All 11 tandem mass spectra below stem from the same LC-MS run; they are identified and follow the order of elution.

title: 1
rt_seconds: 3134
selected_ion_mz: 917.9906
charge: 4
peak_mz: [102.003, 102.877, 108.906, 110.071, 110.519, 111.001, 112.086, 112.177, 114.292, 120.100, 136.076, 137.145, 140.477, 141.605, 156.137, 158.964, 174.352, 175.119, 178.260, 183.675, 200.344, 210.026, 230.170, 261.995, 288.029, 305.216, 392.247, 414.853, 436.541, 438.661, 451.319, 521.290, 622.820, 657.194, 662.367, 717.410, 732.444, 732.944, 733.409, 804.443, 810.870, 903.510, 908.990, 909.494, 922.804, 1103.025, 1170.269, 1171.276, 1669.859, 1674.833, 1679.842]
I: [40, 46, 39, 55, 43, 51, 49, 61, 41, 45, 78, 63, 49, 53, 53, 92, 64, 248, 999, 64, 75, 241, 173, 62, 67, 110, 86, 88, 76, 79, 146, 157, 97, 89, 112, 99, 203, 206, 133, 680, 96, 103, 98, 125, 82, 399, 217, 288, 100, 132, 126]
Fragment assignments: 112.09 is Imm-R-NH3, 175.12 is y1, 305.22 is cleaved tag, 392.25 is b1, 521.29 is b2, 622.82 is y11++, 717.41 is b4, 732.44 is b8++, 732.94 is b8++ M+1, 804.44 is b5, 810.87 is y14++, 903.51 is b6, 1103.03 is y20++
What it could be:
#1 [TMTpro]-SEPVSVQK[TMTpro]PTVTSVC[Carbamidomethyl]SESAQELAEGQRR selected as M+1 (fairly high, 90%)
Intensity explained: 36%
Stretches of unproven order: P3-V4, Q7-K8, P9-V14, C15-E17, S18-R27

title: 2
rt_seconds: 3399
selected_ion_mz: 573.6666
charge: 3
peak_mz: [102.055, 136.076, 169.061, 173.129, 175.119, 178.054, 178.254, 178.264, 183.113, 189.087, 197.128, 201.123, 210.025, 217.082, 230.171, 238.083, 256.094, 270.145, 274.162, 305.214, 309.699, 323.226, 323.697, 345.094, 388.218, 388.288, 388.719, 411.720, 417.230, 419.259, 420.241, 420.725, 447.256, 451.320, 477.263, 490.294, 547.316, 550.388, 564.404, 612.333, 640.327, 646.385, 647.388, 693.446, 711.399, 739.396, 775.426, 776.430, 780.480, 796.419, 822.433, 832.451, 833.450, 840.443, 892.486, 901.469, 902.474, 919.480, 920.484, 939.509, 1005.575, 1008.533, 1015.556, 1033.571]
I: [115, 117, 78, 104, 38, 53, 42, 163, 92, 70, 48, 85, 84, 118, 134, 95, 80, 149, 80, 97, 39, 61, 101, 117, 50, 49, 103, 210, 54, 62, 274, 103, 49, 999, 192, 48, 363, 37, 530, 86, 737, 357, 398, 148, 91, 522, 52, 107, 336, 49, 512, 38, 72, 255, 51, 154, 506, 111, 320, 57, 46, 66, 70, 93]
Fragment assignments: 102.06 is Imm-E, 136.08 is Imm-Y, 173.13 is int(VT-CO), 183.11 is int(VT-H2O), 189.09 is int(SE-CO), 201.12 is int(VT), 217.08 is int(SE), 305.21 is cleaved tag, 420.24 is b1, 451.32 is y1, 477.26 is b2, 564.40 is y2, 612.33 is a3, 640.33 is b3, 693.45 is y3, 711.40 is a4, 739.40 is b4, 780.48 is y4, 822.43 is b5-H2O, 840.44 is b5, 939.51 is b6, 1008.53 is b7-H2O
What it could be:
#1 [TMTpro]-N[Deamidated]GYVTVSEIK[TMTpro] (high, 99%)
Intensity explained: 53%
Protein match: Vacuolar-sorting protein SNF8 (Snf8, Q9CZ28)
Position in protein: 190-199
Stretches of unproven order: none

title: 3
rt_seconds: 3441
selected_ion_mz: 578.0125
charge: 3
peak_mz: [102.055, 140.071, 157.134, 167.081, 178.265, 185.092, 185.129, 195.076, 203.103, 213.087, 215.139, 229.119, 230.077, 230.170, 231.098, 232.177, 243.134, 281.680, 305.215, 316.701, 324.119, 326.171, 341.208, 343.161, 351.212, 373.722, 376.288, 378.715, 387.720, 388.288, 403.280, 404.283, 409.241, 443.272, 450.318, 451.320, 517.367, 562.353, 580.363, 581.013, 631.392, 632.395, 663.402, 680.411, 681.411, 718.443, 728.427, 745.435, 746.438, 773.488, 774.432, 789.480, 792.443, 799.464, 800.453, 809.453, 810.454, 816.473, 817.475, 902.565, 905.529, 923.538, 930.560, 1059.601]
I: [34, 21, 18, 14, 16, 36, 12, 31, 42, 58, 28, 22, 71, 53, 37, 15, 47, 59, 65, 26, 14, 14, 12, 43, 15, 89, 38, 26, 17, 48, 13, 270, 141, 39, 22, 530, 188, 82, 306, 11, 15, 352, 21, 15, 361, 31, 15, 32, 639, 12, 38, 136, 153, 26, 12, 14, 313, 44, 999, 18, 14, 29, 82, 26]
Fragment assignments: 102.06 is Imm-E, 281.68 is b2++, 387.72 is b4-H2O++, 451.32 is y1, 562.35 is b2, 663.40 is b3, 774.43 is b4-H2O, 792.44 is b4, 809.45 is y4-NH3, 810.45 is y4-NH3 M+1, 905.53 is b5
What it could be:
#1 [TMTpro]-TRTELFDLK[TMTpro] selected as M+1 (fairly high, 90%)
Intensity explained: 21%
Protein match: Homeobox protein cut-like 1 (Cux1, P53564)
Position in protein: 207-215
Stretches of unproven order: T1-R2, F6-L8

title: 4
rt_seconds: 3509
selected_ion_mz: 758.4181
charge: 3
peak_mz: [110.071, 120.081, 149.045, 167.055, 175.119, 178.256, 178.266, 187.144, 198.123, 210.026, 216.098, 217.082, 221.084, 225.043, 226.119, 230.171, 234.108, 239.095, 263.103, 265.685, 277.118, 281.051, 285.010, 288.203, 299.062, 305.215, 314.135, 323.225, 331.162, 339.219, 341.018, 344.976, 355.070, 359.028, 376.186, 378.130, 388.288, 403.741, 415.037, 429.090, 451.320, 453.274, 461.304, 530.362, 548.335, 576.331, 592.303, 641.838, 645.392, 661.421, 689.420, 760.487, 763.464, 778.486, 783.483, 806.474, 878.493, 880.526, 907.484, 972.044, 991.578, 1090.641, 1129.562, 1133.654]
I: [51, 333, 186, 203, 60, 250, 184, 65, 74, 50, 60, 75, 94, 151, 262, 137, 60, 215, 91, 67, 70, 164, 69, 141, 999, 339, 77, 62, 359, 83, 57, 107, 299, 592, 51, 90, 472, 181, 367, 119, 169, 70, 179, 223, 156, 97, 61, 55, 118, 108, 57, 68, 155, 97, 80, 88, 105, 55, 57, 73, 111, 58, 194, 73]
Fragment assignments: 120.08 is Imm-F, 216.10 is y2-H2O, 217.08 is y2-NH3, 234.11 is y2, 263.10 is b2, 305.22 is cleaved tag, 314.14 is y3-NH3, 331.16 is y3, 378.13 is b3, 592.30 is b7++, 641.84 is b8++, 763.46 is y4, 878.49 is y5, 907.48 is b5, 972.04 is b11++, 991.58 is y6, 1090.64 is y7
What it could be:
#1 FDDPK[TMTpro]FEVIDK[TMTpro]PQS (high, 99%)
Intensity explained: 22%
Protein match: ATP synthase peripheral stalk subunit F6, mitochondrial (Atp5pf, P97450)
Position in protein: 95-108
Stretches of unproven order: F1-D2, P4-K5, F6-E7, Q13-S14

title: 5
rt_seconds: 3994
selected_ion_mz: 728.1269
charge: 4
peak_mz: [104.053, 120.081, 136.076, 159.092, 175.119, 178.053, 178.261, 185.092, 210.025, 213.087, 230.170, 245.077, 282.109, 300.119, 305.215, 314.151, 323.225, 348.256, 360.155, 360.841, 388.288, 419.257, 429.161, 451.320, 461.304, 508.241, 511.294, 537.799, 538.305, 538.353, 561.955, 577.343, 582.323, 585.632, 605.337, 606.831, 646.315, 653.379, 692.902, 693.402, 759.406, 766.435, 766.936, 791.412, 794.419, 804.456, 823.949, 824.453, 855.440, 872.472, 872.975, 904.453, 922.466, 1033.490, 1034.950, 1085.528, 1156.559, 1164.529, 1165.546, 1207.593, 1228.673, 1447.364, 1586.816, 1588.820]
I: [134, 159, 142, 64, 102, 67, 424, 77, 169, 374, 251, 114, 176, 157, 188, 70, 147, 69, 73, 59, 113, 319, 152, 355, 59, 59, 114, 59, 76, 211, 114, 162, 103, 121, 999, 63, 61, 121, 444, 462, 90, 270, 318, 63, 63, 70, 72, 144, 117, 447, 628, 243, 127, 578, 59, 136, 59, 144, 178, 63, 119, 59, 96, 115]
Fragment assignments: 104.05 is Imm-M, 120.08 is Imm-F, 159.09 is Imm-W, 185.09 is int(PS), 213.09 is int(PD), 245.08 is int(DE), 282.11 is int(PSD-H2O), 300.12 is int(PSD), 305.22 is cleaved tag, 360.16 is int(PDF), 419.26 is b1, 429.16 is int(PSDE), 451.32 is y1, 511.29 is y8+++, 538.35 is y2, 577.34 is a2, 605.34 is b2, 653.38 is y3, 692.90 is y7++, 693.40 is y7++ M+1, 766.44 is y8++, 766.94 is y8++ M+1, 823.95 is y9++, 824.45 is y9++ M+1, 855.44 is y5, 872.47 is y10++, 872.98 is y10++ M+1, 904.45 is b5, 1033.49 is b6, 1164.53 is b7
What it could be:
#1 [TMTpro]-NWPSDEMPDFPK[TMTpro]SDDSK[TMTpro] selected as M+2 (high, 99%)
Intensity explained: 68%
Protein match: Rho GTPase-activating protein 1 (Arhgap1, Q5FWK3)
Position in protein: 32-48
Stretches of unproven order: P3-D5, P11-K12, S13-D14

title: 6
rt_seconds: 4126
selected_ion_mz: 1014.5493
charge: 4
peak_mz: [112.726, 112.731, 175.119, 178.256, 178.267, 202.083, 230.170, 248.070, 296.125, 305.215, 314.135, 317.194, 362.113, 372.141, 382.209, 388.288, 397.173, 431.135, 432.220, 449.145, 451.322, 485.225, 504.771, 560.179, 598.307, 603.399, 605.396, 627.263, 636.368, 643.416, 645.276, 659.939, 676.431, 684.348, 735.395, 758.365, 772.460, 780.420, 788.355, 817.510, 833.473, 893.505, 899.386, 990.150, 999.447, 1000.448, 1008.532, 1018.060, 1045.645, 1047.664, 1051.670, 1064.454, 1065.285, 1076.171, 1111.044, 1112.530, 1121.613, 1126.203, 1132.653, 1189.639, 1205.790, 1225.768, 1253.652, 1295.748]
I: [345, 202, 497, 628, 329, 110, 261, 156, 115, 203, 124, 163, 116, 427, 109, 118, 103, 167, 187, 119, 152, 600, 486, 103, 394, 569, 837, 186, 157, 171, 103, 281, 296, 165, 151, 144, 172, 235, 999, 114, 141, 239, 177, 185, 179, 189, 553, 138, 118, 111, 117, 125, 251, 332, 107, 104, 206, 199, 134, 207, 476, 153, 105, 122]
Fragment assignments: 248.07 is b2, 296.13 is int(EPS-H2O), 305.22 is cleaved tag, 314.14 is int(EPS), 362.11 is b3, 431.14 is b4-H2O, 449.15 is b4, 451.32 is y1, 560.18 is b6-NH3, 603.40 is y6++, 605.40 is y3, 645.28 is int(PSETTE), 659.94 is y7++, 676.43 is y4, 817.51 is y15+++, 990.15 is y10++, 1047.66 is y11++, 1065.29 is y22+++, 1076.17 is y12++, 1205.79 is y6, 1225.77 is y15++
What it could be:
#1 C[Carbamidomethyl]SNSAGVGEPSETTEVTVVGDK[TMTpro]LDIPK[TMTpro]APGK[TMTpro] (fairly high, 90%)
Intensity explained: 32%
Protein match: Myomesin-1 (Myom1, Q62234)
Position in protein: 694-724
Stretches of unproven order: C1-S2, A5-E9, P10-V16, T17-V19, K22-D24, P26-K27, P29-G30

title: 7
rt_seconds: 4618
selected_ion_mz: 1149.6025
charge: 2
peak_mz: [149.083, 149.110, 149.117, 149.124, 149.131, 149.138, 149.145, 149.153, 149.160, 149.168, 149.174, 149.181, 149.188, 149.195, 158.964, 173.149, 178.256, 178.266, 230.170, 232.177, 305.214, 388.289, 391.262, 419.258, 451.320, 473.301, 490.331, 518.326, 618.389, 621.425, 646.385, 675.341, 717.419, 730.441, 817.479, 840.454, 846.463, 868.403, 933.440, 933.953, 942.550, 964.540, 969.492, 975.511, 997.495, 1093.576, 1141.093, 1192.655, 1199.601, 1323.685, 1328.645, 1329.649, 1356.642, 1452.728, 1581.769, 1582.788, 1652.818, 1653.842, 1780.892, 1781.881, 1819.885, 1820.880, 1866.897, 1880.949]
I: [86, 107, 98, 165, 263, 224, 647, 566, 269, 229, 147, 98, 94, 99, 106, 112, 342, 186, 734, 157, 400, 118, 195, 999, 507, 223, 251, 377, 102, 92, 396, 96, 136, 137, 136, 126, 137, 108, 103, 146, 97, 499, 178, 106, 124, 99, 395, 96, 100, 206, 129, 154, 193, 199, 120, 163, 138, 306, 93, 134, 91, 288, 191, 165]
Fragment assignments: 305.21 is cleaved tag, 391.26 is a1, 419.26 is b1, 451.32 is y1, 490.33 is a2, 518.33 is b2, 618.39 is a3, 621.43 is y3, 646.39 is b3, 717.42 is b4, 846.46 is b5, 942.55 is y6, 975.51 is b6, 1093.58 is y7, 1141.09 is parent-NH3++, 1192.66 is y8, 1323.69 is y9, 1328.65 is a9, 1329.65 is a9 M+1, 1356.64 is b9, 1452.73 is y10, 1581.77 is y11, 1652.82 is y12, 1780.89 is y13, 1781.88 is y13 M+1
What it could be:
#1 [TMTpro]-NVQAEEMVEFSSGLK[TMTpro], carrying a sodium ion in place of a proton (+21.982 Da) at an undetermined site (fairly high, 90%)
Protein match: ATP synthase F(1) complex subunit alpha, mitochondrial (Atp5f1a, Q03265)
Position in protein: 89-103

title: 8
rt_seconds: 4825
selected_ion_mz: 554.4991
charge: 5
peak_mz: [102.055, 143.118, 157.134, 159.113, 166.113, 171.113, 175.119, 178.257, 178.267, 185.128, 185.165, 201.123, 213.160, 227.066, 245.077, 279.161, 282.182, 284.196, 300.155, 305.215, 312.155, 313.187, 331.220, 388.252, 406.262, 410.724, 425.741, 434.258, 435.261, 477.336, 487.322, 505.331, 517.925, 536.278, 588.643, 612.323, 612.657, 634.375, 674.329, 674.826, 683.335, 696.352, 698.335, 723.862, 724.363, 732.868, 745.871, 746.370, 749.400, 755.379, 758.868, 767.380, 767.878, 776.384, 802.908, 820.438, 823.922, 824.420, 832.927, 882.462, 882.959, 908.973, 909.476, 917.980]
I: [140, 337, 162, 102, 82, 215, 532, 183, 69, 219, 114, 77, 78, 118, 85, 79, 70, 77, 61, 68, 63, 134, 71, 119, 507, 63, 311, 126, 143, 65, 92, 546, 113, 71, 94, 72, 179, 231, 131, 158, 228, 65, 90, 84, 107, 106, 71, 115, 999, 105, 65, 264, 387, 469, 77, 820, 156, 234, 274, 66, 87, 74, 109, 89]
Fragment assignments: 102.06 is Imm-E, 143.12 is int(AV-CO), 157.13 is int(AI-CO), 166.11 is y2++, 171.11 is int(AV), 175.12 is y1, 185.13 is int(AI), 185.17 is int(VL-CO), 201.12 is int(LS), 213.16 is int(VL), 227.07 is int(ED-H2O), 245.08 is int(ED), 279.16 is y4++, 284.20 is int(IAV), 300.16 is int(DAI), 305.22 is cleaved tag, 331.22 is y2, 406.26 is b1, 425.74 is y6++, 477.34 is a2, 487.32 is b2-H2O, 505.33 is b2, 517.93 is y13+++, 588.64 is y15+++, 612.32 is y16+++, 612.66 is y16+++ M+1, 634.38 is b3, 674.33 is y11-H2O++, 674.83 is y11-NH3++, 683.34 is y11++, 723.86 is y12-H2O++, 724.36 is y12-H2O++ M+1, 732.87 is y12++, 749.40 is b4, 767.38 is y13-H2O++, 767.88 is y13-NH3++, 776.38 is y13++, 820.44 is b5, 823.92 is y14-H2O++, 824.42 is y14-NH3++, 832.93 is y14++, 882.46 is y15++, 882.96 is y15++ M+1, 908.97 is y16-H2O++, 909.48 is y16-H2O++ M+1, 917.98 is y16++
What it could be:
#1 [TMTpro]-TVEDAIAVLSVAEEADRHPERR selected as M+1 (high, 99%)
Intensity explained: 85%
Protein match: Coiled-coil domain-containing protein 124 (Ccdc124, Q9D8X2)
Position in protein: 141-162
Stretches of unproven order: A12-D16, R17-H18, P19-E20

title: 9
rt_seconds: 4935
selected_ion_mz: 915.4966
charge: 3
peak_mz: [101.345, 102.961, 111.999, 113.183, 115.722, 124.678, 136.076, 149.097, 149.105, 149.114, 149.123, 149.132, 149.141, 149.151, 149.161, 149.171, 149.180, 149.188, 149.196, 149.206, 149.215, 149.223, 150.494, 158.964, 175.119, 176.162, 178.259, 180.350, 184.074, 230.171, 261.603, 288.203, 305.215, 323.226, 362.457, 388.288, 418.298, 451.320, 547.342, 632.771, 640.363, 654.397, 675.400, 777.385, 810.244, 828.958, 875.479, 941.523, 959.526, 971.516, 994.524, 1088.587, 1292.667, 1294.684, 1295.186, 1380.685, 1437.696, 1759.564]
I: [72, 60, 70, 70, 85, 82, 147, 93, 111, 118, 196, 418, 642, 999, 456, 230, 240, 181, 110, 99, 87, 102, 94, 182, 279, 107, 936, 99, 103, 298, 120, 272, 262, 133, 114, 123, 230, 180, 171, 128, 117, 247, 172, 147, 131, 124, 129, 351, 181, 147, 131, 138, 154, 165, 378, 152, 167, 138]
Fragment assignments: 136.08 is Imm-Y, 175.12 is y1, 288.20 is y2, 305.22 is cleaved tag, 418.30 is b1, 547.34 is b2, 654.40 is b6++, 675.40 is b3, 828.96 is b9++, 875.48 is b5, 941.52 is y7-H2O, 959.53 is y7, 994.52 is b11++, 1088.59 is y8, 1380.69 is y10, 1437.70 is y11
What it could be:
#1 [TMTpro]-LEQAEK[TMTpro]GYEEW[Oxidation]LLNEIR (fairly high, 85%)
Intensity explained: 27%
Stretches of unproven order: A4-E5, Y8-E9, L12-E15

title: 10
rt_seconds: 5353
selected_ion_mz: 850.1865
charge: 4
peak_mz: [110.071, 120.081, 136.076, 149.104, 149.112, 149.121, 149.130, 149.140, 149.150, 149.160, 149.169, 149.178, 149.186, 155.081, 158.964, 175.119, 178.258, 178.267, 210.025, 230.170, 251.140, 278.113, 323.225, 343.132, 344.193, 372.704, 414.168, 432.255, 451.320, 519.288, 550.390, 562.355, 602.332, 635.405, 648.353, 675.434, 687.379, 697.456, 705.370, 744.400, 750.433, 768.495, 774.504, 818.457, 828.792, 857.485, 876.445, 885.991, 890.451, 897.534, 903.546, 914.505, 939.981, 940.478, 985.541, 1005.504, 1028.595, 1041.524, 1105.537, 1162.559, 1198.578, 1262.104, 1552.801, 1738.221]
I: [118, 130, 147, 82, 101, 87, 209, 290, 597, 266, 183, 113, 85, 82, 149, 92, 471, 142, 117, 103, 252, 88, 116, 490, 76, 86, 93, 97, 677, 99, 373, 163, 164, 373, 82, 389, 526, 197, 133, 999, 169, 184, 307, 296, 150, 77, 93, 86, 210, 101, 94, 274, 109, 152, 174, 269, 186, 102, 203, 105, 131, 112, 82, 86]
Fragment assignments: 110.07 is Imm-H, 120.08 is Imm-F, 136.08 is Imm-Y, 175.12 is y1, 251.14 is y5-H2O++, 344.19 is y7++, 372.70 is y8++, 432.26 is y4, 519.29 is y5, 562.36 is b3, 675.43 is b4, 687.38 is y7, 744.40 is y8, 774.50 is b5, 857.49 is y9, 890.45 is b13++, 903.55 is b6, 914.51 is y10, 939.98 is b14++, 940.48 is b14++ M+1, 985.54 is y11, 1552.80 is y17-CH4SO
What it could be:
#1 [TMTpro]-VTGLVEGNEYEFHVM[Oxidation]AENAAGIGPASGISR selected as M+2 (fairly high, 85%)
Intensity explained: 36%
Protein match: Titin (Ttn, A2ASS6)
Position in protein: 30003-30032
Stretches of unproven order: V1-G3, G7-H13, M15-A19, P24-A25, G27-S29

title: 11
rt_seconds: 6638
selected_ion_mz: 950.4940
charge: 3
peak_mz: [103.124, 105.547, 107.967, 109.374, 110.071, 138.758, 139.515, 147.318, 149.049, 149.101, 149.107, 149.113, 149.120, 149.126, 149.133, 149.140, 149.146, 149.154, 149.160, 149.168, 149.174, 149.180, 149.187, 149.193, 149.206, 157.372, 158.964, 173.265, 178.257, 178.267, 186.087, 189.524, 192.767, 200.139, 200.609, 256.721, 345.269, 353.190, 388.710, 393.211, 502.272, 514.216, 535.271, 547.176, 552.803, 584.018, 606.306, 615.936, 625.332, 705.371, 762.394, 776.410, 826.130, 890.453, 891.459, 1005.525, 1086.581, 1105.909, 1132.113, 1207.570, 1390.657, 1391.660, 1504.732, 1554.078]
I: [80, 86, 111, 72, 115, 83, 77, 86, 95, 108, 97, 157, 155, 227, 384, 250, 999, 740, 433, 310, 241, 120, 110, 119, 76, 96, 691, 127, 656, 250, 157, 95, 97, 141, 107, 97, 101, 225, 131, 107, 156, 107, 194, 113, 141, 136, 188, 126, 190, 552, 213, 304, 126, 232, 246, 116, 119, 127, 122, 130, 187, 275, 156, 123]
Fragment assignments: 110.07 is Imm-H, 535.27 is b2, 606.31 is b3, 625.33 is y5, 705.37 is b4, 762.39 is y6, 776.41 is b5, 890.45 is b6, 891.46 is b6 M+1, 1086.58 is b8-H2O, 1390.66 is y12, 1391.66 is y12 M+1
What it could be:
#1 [TMTpro]-DDAVANLTQLIGEAEELHTYSVR selected as M+1 (fairly high, 90%)
Intensity explained: 22%
Protein match: AP-1 complex subunit gamma-like 2 (Ap1g2, O88512)
Position in protein: 436-458
Stretches of unproven order: D1-D2, L7-I11, G12-L17, T19-R23

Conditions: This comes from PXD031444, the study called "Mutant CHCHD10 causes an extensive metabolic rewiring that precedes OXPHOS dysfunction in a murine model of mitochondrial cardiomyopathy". Sample: Mus musculus. Sample details: material: heart. Peptides were generated by digestion with trypsin. Instrument and fragmentation method: Orbitrap Fusion Lumos, HCD.